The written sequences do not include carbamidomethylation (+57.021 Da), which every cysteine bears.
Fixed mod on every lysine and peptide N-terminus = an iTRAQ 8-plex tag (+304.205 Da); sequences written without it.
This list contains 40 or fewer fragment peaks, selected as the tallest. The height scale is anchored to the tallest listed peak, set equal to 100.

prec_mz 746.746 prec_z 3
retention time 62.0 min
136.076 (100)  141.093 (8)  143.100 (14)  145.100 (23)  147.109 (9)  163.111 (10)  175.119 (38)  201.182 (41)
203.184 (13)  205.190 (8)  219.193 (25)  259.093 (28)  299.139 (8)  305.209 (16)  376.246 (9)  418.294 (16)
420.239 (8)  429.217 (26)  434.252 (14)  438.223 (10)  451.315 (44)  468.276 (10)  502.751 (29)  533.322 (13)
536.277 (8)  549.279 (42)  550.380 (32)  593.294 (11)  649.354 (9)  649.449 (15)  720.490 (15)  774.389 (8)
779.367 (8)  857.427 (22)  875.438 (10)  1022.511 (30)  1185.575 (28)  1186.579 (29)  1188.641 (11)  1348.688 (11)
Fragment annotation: y1 +K (451.315); y2 +V (550.380); y3 +V (649.449); y4 +A (720.490); b1 +E (434.252); b2 +D (549.279); b4 +PQ (774.389); b5 +T (875.438); b6 +F (1022.511); b7 +Y (1185.575); b5-H2O (857.427); imm. Y (136.076); cleaved tag (305.209); b7 13C (1186.579)
Suggested sequence: EDPQTFYYAVAVVK, 0.99
Intensity explained: 50%
Bonds covered: 10 of 13
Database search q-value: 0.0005
Protein match: Serotransferrin (TF, P02787)
Species: Homo sapiens
Neutral mass: 2237.216 Da

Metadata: The sample analysed here came from Homo sapiens. The study looks for proteins that differ in uterosacral ligament connective tissue between women with pelvic organ prolapse and control women. Tissue from four prolapse patients and four controls was labelled with iTRAQ, and the labelled samples were pooled and analysed together; candidates were checked by western blot. Conditions of this sample: material: uterosacral ligament connective tissue. Digestion was done with trypsin. Acquisition was done on Q Exactive.